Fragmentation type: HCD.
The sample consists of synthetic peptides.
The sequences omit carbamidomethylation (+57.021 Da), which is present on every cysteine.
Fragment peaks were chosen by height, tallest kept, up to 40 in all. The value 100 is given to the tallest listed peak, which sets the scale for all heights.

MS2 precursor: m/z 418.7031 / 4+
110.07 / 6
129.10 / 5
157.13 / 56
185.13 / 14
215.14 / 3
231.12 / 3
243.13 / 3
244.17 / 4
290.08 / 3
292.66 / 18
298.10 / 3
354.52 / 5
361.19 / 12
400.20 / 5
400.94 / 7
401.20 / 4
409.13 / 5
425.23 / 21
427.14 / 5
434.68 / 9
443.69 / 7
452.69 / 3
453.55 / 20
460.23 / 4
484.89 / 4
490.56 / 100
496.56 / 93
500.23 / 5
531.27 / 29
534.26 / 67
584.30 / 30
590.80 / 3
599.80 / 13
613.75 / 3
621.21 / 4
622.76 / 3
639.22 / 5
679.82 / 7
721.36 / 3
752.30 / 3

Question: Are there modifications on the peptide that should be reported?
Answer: The answer is no.

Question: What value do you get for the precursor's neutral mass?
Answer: Subtract 1.00728 from the m/z and multiply the result by 4: 1670.783 Da.

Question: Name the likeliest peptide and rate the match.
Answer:
- ALECHPDKHPENPK - 0.99

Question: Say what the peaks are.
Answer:
  244.17 y2
  584.30 y5
  292.66 y5 2+
  721.36 y6
  361.19 y6 2+
  425.23 y7 2+
  531.27 y9 2+
  354.52 y9 3+
  599.80 y10 2+
  400.20 y10 3+
  679.82 y11 2+
  453.55 y11 3+
  496.56 y12 3+
  534.26 y13 3+
  400.94 y13 4+
  185.13 b2
  129.10 y1-H2O
  590.80 y10-H2O 2+
  157.13 a2
  215.14 int(LE-CO)
  243.13 int(LE)
  290.08 int(EC)
  298.10 int(CH)
  409.13 int(ECH-H2O)
  427.14 int(ECH)
  110.07 imm H
  401.20 y13 4+ M+1